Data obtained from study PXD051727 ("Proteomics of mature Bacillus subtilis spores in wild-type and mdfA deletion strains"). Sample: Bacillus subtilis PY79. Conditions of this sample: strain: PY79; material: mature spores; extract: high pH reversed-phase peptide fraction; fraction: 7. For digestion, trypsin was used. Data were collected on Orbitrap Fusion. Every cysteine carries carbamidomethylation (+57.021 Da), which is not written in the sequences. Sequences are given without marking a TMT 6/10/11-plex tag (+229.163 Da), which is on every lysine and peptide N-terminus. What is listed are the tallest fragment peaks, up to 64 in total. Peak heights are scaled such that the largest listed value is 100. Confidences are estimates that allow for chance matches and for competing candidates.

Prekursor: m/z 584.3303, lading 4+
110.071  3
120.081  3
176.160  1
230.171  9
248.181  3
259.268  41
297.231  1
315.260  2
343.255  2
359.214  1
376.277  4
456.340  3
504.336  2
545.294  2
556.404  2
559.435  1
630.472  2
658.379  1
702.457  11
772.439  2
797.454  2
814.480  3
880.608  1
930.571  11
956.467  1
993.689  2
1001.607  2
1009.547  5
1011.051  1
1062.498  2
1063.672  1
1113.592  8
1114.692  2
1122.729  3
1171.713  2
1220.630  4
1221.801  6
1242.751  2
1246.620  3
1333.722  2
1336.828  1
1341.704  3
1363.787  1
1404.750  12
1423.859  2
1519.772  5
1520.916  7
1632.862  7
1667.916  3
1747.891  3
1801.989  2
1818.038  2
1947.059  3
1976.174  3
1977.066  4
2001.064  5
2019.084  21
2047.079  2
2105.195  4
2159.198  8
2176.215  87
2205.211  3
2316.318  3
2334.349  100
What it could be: unknown
Neutral mass: 2333.292 Da